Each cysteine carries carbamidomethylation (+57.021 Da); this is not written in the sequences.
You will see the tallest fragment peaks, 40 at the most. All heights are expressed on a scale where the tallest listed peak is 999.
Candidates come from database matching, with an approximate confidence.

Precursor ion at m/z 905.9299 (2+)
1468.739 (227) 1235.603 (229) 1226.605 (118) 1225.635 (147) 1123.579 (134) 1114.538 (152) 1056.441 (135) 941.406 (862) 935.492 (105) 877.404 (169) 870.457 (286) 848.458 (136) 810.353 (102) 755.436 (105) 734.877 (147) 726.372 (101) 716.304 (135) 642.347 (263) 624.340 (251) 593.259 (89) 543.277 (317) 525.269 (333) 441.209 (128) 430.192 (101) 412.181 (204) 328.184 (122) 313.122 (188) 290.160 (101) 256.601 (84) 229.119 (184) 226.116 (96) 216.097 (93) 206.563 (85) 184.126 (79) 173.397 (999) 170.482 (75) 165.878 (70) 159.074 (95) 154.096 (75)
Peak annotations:
y2 +M[+15.9949]F: 313.122
y6: 716.304
y8 +PQ: 941.406
y9 +D: 1056.441
b2 +SA: 159.074
b3 +G: 216.097
b5 +VD: 430.192
b6 +L: 543.277
b7 +V: 642.347
b8 +L: 755.436
b9 +D: 870.457
y8-CH4SO: 877.404
b5-H2O: 412.181
b6-H2O: 525.269
b7-H2O: 624.340
DL internal: 229.119
VDL internal: 328.184
PQSQ internal: 441.209
Possible peptides:
#1 SAGVDLVLDPQSQSTM[+15.9949]F (confidence 99%)
Formula: C77H123N19O29S
Intensity explained: 54%
Bond coverage: 9 of 16
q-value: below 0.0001
From protein: Bacterial extracellular solute-binding protein (FEAC_02050, A0A0D8FX36)
Species: Ferrimicrobium acidiphilum
Observed mass: 1809.845 Da

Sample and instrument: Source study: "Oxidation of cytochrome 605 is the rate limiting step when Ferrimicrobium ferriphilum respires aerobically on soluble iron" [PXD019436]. Organism(s): Ferrimicrobium acidiphilum DSM 19497. Cells lysed in 1% SDS with sonication, reduced with TCEP, alkylated with iodoacetamide, chloroform-methanol precipitated, trypsin digested, SepPak cleaned, basic reverse phase fractionated into 12 fractions; nano C18 LC on Orbitrap Fusion, DDA HCD. Sample conditions: run type: fraction series; strain: DSM 19497; material: cells; fraction: basic reverse phase fraction 09. Peptides were produced with trypsin as the protease. For these measurements the instrument was Orbitrap Fusion and fragmentation was done by HCD.